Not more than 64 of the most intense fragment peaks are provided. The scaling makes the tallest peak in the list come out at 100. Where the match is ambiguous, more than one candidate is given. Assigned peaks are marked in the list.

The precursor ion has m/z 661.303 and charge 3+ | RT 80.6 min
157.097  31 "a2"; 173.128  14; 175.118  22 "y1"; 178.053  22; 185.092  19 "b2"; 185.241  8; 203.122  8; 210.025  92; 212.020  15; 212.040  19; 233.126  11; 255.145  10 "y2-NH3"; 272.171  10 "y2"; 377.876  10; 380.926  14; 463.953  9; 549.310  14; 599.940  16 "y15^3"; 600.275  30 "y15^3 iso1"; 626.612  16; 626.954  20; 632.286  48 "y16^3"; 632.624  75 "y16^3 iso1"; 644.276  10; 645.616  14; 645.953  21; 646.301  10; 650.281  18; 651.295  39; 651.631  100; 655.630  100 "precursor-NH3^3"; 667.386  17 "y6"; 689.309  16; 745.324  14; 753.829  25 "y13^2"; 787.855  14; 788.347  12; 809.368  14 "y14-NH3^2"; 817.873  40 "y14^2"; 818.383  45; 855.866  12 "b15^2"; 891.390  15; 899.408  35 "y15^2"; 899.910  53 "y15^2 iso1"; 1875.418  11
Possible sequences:
#1 SPYKEMGMQPQPNLAPR + a calcium ion in place of two protons (+37.947 Da) (site open) (confidence 40%)
Precursor neutral mass: 1980.887 Da

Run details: The study's record names Leishmania tarentolae and Trypanosoma cruzi cruzi. Enzymatic digestion was performed using trypsin. The experiment used Q Exactive as its mass spectrometer.